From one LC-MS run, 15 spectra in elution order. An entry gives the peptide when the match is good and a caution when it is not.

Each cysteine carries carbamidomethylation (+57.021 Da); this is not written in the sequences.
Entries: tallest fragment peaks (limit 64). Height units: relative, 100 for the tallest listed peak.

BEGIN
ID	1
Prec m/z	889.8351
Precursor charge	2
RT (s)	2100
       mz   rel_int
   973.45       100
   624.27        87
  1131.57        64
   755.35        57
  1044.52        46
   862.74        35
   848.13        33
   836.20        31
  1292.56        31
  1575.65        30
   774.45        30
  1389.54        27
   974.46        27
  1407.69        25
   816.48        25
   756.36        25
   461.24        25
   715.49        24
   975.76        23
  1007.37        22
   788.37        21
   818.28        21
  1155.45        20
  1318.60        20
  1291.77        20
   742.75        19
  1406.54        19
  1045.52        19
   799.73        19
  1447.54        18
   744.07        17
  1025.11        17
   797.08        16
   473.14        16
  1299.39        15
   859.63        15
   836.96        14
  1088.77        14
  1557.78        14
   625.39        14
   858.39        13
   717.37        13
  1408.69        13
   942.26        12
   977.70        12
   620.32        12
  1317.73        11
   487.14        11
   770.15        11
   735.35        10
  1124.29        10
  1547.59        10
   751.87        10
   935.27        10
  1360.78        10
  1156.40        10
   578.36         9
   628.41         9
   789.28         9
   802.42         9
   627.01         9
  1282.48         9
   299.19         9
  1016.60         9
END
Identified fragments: none made
Proposed peptides: no peptide assigned
Measured neutral mass: 1777.656 Da

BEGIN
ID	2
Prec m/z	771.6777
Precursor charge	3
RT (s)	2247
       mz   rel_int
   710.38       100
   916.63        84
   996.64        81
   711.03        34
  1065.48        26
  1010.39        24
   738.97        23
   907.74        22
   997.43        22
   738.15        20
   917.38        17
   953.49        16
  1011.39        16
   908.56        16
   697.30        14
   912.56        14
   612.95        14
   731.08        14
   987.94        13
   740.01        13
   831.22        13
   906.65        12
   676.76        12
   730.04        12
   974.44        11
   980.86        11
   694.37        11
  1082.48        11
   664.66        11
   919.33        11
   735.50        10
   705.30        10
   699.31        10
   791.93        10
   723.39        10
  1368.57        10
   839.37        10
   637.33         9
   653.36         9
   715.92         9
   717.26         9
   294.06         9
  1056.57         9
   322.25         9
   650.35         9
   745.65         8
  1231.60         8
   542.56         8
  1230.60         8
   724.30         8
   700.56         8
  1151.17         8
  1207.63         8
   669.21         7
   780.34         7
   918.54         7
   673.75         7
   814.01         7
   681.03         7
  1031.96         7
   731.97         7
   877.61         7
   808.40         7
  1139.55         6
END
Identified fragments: 294.06 a3, 322.25 b3, 653.36 y4, 681.03 b11(2+), 710.38 y16(3+), 735.50 b6, 738.15 b12(2+), 831.22 b14(2+), 839.37 y6, 912.56 b15(2+), 916.63 y14(2+), 953.49 y7, 996.64 y15(2+), 1082.48 y8, 1231.60 b10
Proposed peptides:
  AIHCPRPHDFENGEYW[+31.9898]PR (prob. 85%)
  something unlisted (prob. 15%)
Mods: dioxidation on W16
Elemental formula: C102H141N31O30S
Precursor error: -3.0 ppm
Intensity explained: 41%
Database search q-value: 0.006
Protein match: Complement factor B (CFB, P00751)
Position in protein: 100-117
Measured neutral mass: 2312.011 Da

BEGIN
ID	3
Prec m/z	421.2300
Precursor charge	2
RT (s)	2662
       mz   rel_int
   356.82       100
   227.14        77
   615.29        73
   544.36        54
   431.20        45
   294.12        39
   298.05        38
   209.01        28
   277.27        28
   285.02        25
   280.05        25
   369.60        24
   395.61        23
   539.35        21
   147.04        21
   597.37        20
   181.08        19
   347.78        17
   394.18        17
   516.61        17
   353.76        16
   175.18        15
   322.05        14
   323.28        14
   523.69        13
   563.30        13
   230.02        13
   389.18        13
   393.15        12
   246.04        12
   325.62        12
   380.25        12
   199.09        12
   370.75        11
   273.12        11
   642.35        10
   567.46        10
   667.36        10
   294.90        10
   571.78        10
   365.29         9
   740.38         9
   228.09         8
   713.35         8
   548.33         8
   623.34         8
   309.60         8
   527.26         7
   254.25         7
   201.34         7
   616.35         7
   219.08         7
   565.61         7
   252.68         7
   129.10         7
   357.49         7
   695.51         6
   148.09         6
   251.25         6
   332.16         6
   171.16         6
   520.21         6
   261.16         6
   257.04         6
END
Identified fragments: 129.10 y1-H2O, 147.04 y1, 199.09 a2, 209.01 b2-H2O, 227.14 b2, 280.05 b3-H2O, 294.12 y2, 298.05 b3, 356.82 y6(2+), 393.15 b4-H2O, 431.20 y3, 520.21 a5, 527.26 y4-NH3, 544.36 y4, 548.33 b5, 615.29 y5, 616.35 y5+i
Proposed peptides:
  [+27.9949]-TPALHFK (prob. 60%)
  T[+27.9949]PALHFK (prob. 15%)
  something unlisted (prob. 25%)
Same sequence; the site is what is uncertain.
Measured neutral mass: 840.445 Da

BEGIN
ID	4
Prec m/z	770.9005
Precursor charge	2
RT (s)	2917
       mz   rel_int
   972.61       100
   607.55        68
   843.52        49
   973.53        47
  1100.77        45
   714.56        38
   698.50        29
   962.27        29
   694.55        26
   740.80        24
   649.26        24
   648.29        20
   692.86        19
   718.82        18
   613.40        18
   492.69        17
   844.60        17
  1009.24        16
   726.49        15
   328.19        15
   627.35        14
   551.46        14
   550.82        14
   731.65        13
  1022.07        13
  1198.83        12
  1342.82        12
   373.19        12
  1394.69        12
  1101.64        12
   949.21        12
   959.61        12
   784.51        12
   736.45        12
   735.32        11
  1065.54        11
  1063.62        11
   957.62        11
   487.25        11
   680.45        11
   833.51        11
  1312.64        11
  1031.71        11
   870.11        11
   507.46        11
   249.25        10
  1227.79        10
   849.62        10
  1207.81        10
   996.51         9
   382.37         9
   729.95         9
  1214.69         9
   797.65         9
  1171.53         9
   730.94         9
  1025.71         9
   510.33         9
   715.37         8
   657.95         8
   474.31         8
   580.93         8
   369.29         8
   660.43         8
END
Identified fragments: 328.19 b3, 551.46 b5-H2O, 607.55 y10(2+), 613.40 y5, 680.45 b6-H2O, 698.50 b6, 714.56 y6, 715.37 y6+i, 843.52 y7, 844.60 y7+i, 972.61 y8, 973.53 y8+i, 1100.77 y9, 1101.64 y9+i, 1342.82 y11
Proposed peptides:
  [+27.9949]-IGEIKEETTSHLR (prob. 85%)
  something unlisted (prob. 15%)
Mods: formylation on the N-terminus
Elemental formula: C65H109N19O24
Precursor error: -1.8 ppm
Intensity explained: 44%
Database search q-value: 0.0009
Measured neutral mass: 1539.786 Da

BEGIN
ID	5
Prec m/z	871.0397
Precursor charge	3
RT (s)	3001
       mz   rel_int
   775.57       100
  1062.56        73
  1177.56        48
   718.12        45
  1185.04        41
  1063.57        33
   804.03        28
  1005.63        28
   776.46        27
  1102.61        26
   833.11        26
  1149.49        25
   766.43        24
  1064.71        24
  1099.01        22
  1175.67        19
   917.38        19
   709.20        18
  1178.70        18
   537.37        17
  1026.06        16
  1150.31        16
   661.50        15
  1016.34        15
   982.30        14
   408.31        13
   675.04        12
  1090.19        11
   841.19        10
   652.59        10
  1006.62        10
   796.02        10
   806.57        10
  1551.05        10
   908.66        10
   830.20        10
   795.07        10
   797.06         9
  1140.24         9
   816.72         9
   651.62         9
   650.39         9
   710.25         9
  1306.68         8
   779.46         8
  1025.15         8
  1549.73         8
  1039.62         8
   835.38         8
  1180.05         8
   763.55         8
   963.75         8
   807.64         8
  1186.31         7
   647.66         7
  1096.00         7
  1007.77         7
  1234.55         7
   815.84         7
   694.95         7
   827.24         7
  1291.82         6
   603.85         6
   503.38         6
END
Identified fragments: 408.31 y3, 503.38 y8(2+), 537.37 y4, 650.39 y5, 652.59 b12-H2O(2+), 661.50 b12(2+), 718.12 b13(2+), 763.55 b7-NH3, 766.43 b14-H2O(2+) or y20(3+), 775.57 b14(2+), 779.46 y6, 795.07 b15-H2O(2+), 804.03 b15(2+), 833.11 y22(3+), 908.66 y7 or b17-NH3(2+), 917.38 b8, 1005.63 y8, 1006.62 y8+i, 1025.15 y18(2+), 1062.56 y9, 1063.57 y9+i, 1102.61 b20(2+), 1140.24 y20-H2O(2+), 1175.67 y21-H2O(2+), 1177.56 y10, 1178.70 y10+i, 1234.55 b11, 1549.73 b14
Proposed peptides:
  DKATFGCHD[-18.0106]GYSLDGPEEIECTK (prob. 30%)
  something unlisted (prob. 70%)
Measured neutral mass: 2610.097 Da

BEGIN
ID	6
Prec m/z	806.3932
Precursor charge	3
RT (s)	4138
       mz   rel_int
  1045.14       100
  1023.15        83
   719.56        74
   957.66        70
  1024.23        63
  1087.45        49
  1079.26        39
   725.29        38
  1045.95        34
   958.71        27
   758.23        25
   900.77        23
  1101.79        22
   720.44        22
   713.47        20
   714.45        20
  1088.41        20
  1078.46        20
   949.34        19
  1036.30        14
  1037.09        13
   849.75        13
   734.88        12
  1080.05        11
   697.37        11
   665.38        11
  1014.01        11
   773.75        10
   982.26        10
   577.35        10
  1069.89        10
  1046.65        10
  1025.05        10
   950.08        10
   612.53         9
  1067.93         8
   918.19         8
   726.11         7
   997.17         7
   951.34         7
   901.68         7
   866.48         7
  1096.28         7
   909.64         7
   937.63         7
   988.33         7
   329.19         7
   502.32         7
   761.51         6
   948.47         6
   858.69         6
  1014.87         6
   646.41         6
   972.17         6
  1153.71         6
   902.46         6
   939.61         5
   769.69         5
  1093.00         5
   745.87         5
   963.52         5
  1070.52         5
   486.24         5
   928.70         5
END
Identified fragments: 486.24 b5-NH3, 577.35 y11(2+), 719.56 y13(2+), 725.29 y19(3+), 758.23 y20(3+), 849.75 y15(2+), 900.77 y16(2+), 937.63 y9, 957.66 y17(2+), 1014.01 y18-H2O(2+), 1023.15 y18(2+), 1079.26 b20(2+), 1087.45 y19(2+), 1153.71 y11
Proposed peptides:
  SGVQMNTNFFHESGLEAHVALK picked at isotope +1 (prob. 65%)
  SGVQ[+0.9840]MNTNFFHESGLEAHVALK (prob. 5%)
  SGVQMN[+0.9840]TNFFHESGLEAHVALK (prob. 5%)
  something unlisted (prob. 25%)
Measured neutral mass: 2416.158 Da (M+1 peak)

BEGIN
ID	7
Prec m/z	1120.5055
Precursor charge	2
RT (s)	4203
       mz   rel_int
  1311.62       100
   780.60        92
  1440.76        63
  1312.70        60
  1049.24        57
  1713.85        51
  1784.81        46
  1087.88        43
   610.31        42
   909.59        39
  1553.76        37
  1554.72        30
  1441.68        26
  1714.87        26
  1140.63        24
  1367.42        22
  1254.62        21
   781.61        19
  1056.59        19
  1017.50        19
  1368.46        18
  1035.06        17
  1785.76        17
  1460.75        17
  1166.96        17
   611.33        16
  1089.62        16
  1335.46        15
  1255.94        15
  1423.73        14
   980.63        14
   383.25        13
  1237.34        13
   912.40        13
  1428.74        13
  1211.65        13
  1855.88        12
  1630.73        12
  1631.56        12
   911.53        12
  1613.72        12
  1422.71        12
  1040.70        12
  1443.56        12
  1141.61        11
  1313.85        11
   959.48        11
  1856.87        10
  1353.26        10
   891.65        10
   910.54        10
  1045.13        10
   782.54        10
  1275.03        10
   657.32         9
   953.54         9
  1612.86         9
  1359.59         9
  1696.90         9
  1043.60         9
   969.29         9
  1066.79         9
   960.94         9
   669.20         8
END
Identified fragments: 610.31 y5, 611.33 y5+i, 780.60 y7, 781.61 y7+i, 909.59 y8, 910.54 y8+i, 911.53 b8-H2O, 980.63 y9, 1049.24 y19(2+), 1140.63 y10, 1141.61 y10+i, 1254.62 y11, 1311.62 y12, 1312.70 y12+i, 1422.71 y13-H2O, 1423.73 y13-NH3, 1440.76 y13, 1441.68 y13+i, 1460.75 b13, 1553.76 y14, 1554.72 y14+i, 1612.86 b15-H2O, 1613.72 b15-NH3, 1630.73 b15, 1631.56 b15+i, 1713.85 y15, 1714.87 y15+i, 1784.81 y16, 1785.76 y16+i, 1855.88 y17, 1856.87 y17+i
Proposed peptides:
  [+27.9949]-DKLAACLEGNCAEGLGTNYR (prob. 55%)
  DK[+27.9949]LAACLEGNCAEGLGTNYR (prob. 35%)
Same sequence; the site is what is uncertain.
Protein match: Prothrombin (F2, P00734)
Position in protein: 98-117
Measured neutral mass: 2238.996 Da

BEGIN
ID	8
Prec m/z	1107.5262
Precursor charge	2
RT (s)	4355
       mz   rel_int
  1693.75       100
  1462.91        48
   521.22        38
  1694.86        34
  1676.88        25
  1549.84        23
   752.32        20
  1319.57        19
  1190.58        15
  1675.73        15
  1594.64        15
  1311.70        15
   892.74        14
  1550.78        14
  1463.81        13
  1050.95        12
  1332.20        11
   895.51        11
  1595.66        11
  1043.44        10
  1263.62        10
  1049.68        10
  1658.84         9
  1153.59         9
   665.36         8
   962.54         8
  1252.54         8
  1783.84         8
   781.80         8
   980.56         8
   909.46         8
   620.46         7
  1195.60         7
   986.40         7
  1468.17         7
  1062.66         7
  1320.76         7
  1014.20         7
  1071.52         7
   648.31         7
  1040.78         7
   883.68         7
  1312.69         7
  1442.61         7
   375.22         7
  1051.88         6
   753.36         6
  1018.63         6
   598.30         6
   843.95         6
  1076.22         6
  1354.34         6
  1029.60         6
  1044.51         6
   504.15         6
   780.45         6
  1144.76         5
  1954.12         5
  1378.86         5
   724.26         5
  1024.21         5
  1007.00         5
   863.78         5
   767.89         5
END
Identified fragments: 504.15 y4-NH3, 521.22 y4, 620.46 y5, 648.31 b6-NH3, 665.36 b6, 724.26 a7, 752.32 b7, 753.36 b7+i, 843.95 y14(2+), 892.74 y15(2+), 895.51 y7, 962.54 b9, 1043.44 b10-H2O, 1153.59 y9, 1190.58 b11, 1252.54 y10, 1319.57 b12, 1320.76 b12+i, 1462.91 y12, 1463.81 y12+i, 1549.84 y13, 1550.78 y13+i, 1594.64 b14, 1595.66 b14+i, 1675.73 b15-H2O, 1676.88 b15-NH3, 1693.75 b15, 1694.86 b15+i, 1783.84 y15, 1954.12 b17
Proposed peptides:
  [+27.9949]-SSNNPHSPIVEEFQVPYNK (prob. 70%)
  S[+27.9949]SNNPHSPIVEEFQVPYNK (prob. 10%)
  SS[+27.9949]NNPHSPIVEEFQVPYNK (prob. 5%)
Same sequence; the site is what is uncertain.
Protein match: Complement C1s subcomponent (C1S, P09871)
Position in protein: 87-105
Measured neutral mass: 2213.038 Da

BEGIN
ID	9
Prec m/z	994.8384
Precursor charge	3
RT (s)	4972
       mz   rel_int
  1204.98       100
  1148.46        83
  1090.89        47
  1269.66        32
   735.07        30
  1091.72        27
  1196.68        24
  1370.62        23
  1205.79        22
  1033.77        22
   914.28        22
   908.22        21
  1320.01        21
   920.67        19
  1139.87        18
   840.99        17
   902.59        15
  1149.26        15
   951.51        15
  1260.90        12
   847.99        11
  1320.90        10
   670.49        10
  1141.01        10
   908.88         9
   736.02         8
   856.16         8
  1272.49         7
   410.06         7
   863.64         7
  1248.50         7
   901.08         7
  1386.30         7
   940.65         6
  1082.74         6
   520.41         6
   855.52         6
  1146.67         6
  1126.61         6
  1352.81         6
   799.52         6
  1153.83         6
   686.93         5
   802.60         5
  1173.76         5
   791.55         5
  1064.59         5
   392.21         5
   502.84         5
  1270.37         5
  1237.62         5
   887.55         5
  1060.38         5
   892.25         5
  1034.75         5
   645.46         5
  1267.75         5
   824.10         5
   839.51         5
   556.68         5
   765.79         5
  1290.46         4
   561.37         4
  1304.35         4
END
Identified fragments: 735.07 y12(2+), 791.55 y13(2+), 856.16 y14(2+), 914.28 y23(3+), 920.67 y15(2+), 1033.77 b18(2+) or y17(2+), 1090.89 y18(2+), 1126.61 b10-NH3, 1148.46 y19(2+), 1204.98 y20(2+), 1260.90 y21-H2O(2+) or b22-H2O(2+), 1269.66 y21(2+), 1272.49 b11, 1320.01 y22(2+), 1370.62 y23(2+)
Proposed peptides:
  ELTTEIDNNIEQ[+0.9840]ISSYKSEITELRR (prob. 45%)
  ELTTEIDN[+0.9840]NIEQISSYKSEITELRR (prob. 25%)
  ELTTEIDNN[+0.9840]IEQISSYKSEITELRR (prob. 10%)
  something unlisted (prob. 20%)
Same sequence; the site is what is uncertain.
Measured neutral mass: 2981.493 Da

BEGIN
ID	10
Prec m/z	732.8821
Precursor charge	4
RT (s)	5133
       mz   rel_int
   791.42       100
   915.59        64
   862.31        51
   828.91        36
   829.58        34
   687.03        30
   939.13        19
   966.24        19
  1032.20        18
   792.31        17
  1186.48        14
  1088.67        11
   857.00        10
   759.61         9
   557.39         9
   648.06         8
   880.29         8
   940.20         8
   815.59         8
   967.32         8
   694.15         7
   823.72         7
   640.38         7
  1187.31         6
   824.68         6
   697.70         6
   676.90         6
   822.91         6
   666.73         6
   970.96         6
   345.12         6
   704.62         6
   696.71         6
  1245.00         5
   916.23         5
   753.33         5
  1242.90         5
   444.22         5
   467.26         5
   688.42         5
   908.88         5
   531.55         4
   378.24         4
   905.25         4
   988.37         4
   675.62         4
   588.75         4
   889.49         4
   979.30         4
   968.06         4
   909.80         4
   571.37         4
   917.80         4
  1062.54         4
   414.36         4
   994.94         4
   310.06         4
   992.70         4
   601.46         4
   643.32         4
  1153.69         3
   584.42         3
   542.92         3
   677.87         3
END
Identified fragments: 345.12 b3, 444.22 b4, 557.39 b5, 648.06 y11(2+), 791.42 y21(3+), 829.58 y22(3+), 862.31 y23(3+), 880.29 y15(2+), 915.59 y24(3+), 939.13 y25(3+), 966.24 y17(2+), 1032.20 y18(2+), 1088.67 y19(2+), 1186.48 y21(2+)
Proposed peptides:
  IACVLPVLMDGIQSHPQ[+0.9840]KPFYTVGEK (prob. 65%)
  IACVLPVLMDGIQ[+0.9840]SHPQKPFYTVGEK (prob. 25%)
Same sequence; the site is what is uncertain.
Protein match: Complement component C7 (C7, P10643)
Position in protein: 629-654
Measured neutral mass: 2927.499 Da

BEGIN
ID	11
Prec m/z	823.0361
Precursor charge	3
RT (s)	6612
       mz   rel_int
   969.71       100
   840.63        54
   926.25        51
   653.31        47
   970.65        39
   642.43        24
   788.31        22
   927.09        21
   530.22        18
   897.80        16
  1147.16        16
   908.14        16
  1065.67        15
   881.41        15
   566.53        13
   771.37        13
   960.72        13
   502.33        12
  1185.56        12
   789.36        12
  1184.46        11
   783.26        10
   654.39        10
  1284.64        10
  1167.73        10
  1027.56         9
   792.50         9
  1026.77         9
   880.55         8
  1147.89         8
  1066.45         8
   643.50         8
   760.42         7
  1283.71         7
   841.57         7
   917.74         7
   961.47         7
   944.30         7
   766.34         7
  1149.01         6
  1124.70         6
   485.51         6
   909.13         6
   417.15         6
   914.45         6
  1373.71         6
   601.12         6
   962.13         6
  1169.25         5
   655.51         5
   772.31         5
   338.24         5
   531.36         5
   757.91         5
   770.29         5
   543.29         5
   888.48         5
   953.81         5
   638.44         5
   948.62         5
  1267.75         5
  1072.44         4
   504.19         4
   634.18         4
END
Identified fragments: 338.24 y2, 417.15 b4, 530.22 b5, 531.36 b5+i, 642.43 y10(2+), 653.31 y5, 654.39 y5+i, 766.34 y6, 770.29 b8-H2O, 771.37 b8-NH3, 772.31 b8-NH3+i, 788.31 b8, 789.36 b8+i, 840.63 y13(2+), 880.55 y7, 888.48 y14-H2O(2+), 897.80 y14(2+), 908.14 b16(2+), 926.25 y15(2+), 969.71 y16(2+), 1065.67 b19(2+), 1147.16 b20(2+), 1184.46 b11, 1185.56 y20(2+), 1283.71 y10
Proposed peptides:
  D[-18.0106]GFDISGNPWICDQNLSDLYR (prob. 45%)
  DGFD[-18.0106]ISGNPWICDQNLSDLYR (prob. 35%)
  something unlisted (prob. 20%)
Same sequence; the site is what is uncertain.
Measured neutral mass: 2466.086 Da

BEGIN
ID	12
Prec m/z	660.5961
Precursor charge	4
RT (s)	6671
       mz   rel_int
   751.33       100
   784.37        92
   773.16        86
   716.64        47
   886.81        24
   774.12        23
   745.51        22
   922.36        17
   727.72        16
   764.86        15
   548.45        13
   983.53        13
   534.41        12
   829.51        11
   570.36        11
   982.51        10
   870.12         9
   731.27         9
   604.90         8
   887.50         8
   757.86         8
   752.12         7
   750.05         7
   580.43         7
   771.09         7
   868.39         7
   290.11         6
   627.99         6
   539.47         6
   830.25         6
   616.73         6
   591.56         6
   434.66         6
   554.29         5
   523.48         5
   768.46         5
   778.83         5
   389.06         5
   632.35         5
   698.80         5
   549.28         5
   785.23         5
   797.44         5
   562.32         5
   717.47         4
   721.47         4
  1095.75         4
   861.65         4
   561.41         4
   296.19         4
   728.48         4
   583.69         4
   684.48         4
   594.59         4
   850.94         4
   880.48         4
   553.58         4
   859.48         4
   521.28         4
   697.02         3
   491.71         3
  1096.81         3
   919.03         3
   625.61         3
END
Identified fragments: 290.11 b2, 389.06 b3, 548.45 b10(2+), 604.90 b11(2+), 684.48 b6, 716.64 y12(2+), 727.72 y19(3+), 751.33 y20(3+), 773.16 y13(2+), 784.37 y21(3+), 797.44 b7, 829.51 y14(2+), 859.48 y7, 868.39 b8, 886.81 y15(2+), 922.36 y16(2+), 982.51 b9, 1095.75 b10, 1096.81 b10+i
Proposed peptides:
  [+27.9949]-NFVASHIANILNSEELDIQDLKK (prob. 85%)
  something unlisted (prob. 15%)
Mods: formylation on the N-terminus
Elemental formula: C116H187N31O39
Precursor error: -1.9 ppm
Intensity explained: 61%
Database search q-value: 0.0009
Protein match: Apolipoprotein B-100 (APOB, P04114)
Position in protein: 591-613
Measured neutral mass: 2638.355 Da

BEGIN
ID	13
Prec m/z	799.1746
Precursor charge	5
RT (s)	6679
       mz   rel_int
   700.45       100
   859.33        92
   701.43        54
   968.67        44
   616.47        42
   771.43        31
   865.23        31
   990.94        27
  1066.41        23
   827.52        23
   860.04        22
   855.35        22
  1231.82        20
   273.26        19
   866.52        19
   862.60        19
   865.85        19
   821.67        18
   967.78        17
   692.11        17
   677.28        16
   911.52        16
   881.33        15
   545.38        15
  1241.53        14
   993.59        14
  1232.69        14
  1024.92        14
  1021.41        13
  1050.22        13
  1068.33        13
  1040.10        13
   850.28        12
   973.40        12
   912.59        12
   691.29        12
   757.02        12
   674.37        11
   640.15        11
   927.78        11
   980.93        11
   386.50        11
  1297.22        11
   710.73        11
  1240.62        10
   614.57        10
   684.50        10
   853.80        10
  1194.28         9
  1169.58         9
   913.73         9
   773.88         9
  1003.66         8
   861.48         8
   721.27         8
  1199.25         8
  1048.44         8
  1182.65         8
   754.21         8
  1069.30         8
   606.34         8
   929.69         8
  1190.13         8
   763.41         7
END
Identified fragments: 273.26 y5(2+), 386.50 y7(2+), 545.38 y5, 616.47 y11(2+), 674.37 y6, 700.45 y13(2+), 757.02 y14(2+), 763.41 b7-NH3, 771.43 y7, 911.52 b17(2+), 929.69 y17(2+), 973.40 y18(2+), 1024.92 b19(2+), 1068.33 b20(2+), 1190.13 b22(2+), 1231.82 y11 or b23-H2O(2+), 1240.62 b23(2+), 1297.22 b24(2+)
Proposed peptides:
  LHDNQN[+0.9840]GWSGDSAPVELILSDETLPAPEFSPEPESGR (prob. 65%)
  LHDN[+0.9840]QNGWSGDSAPVELILSDETLPAPEFSPEPESGR (prob. 15%)
  LHDNQ[+0.9840]NGWSGDSAPVELILSDETLPAPEFSPEPESGR (prob. 5%)
  something unlisted (prob. 15%)
Same sequence; the site is what is uncertain.
Protein match: Alpha-1B-glycoprotein (A1BG, P04217)
Position in protein: 283-319
Measured neutral mass: 3990.837 Da

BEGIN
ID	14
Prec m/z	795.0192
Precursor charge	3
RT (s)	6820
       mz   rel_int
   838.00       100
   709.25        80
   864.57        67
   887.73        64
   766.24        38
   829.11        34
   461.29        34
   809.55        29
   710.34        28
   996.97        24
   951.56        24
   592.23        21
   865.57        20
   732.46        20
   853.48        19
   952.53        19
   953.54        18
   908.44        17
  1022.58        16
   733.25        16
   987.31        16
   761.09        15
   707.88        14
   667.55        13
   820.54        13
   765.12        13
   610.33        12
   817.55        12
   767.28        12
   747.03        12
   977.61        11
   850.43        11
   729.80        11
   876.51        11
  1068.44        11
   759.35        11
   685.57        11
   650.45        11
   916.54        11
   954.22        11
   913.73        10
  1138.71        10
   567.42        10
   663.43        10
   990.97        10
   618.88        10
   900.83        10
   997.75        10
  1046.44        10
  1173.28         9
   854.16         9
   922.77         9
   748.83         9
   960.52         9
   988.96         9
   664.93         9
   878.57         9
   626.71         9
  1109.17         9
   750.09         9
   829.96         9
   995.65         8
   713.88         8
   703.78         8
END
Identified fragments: 461.29 b4-H2O, 567.42 y4, 610.33 b5, 709.25 b6, 710.34 b6+i, 766.24 b7 or y13(2+), 829.11 y15-H2O(2+), 838.00 y15(2+), 853.48 b8, 864.57 y7, 865.57 y7+i, 887.73 y16(2+), 951.56 y8, 988.96 b18(2+), 1022.58 y9
Proposed peptides:
  [+27.9949]-SYLSMVGSCCTSASPTVCFLK (prob. 85%)
  something unlisted (prob. 15%)
Mods: formylation on the N-terminus
Elemental formula: C100H159N25O34S4
Precursor error: -0.3 ppm
Intensity explained: 48%
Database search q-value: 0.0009
Protein match: Vitamin D-binding protein (GC, P02774)
Position in protein: 181-201
Measured neutral mass: 2382.036 Da

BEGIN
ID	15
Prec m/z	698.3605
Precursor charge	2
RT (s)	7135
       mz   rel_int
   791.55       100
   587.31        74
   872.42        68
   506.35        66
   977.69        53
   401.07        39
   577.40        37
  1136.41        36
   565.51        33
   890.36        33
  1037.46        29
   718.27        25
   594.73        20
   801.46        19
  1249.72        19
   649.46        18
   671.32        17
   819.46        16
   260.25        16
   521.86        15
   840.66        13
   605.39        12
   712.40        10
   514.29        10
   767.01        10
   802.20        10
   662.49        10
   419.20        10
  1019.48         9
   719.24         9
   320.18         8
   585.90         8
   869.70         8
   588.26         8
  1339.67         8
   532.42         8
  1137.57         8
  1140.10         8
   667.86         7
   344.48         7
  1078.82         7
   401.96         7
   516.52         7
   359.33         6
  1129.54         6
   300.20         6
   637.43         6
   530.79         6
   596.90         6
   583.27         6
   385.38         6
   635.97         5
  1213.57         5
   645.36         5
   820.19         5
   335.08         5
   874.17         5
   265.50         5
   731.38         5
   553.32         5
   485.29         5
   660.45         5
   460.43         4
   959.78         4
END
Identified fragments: 260.25 y2, 300.20 b3-H2O, 359.33 y3, 401.07 b4-H2O, 401.96 b4-H2O+i, 419.20 b4, 506.35 y4, 577.40 y5, 587.31 b5-H2O, 588.26 b5-H2O+i, 605.39 b5, 660.45 y6-H2O, 718.27 b6, 719.24 b6+i, 791.55 y7, 801.46 b7-H2O, 819.46 b7, 872.42 b8-H2O, 890.36 b8, 977.69 y8, 1019.48 b9-H2O, 1037.46 b9, 1078.82 y9, 1136.41 b10, 1137.57 b10+i, 1249.72 b11
Proposed peptides:
  [+27.9949]-DSSTWLTAFVLK (prob. 85%)
  something unlisted (prob. 15%)
Mods: formylation on the N-terminus
Elemental formula: C65H98N14O20
Precursor error: -1.2 ppm
Intensity explained: 69%
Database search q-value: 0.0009
Protein match: Complement C4-A (C4A, P0C0L4)
Position in protein: 1073-1084
Measured neutral mass: 1394.706 Da

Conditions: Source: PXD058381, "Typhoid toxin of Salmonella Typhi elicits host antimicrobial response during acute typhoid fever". Derived from Homo sapiens. The sample: material: blood plasma, immunodepleted of 14 abundant proteins. Proteins were subjected to digestion with trypsin. Peptides were fragmented with CID and the spectra were recorded on LTQ Orbitrap Elite. Low-resolution MS/MS; allow 0.5 m/z on fragment masses.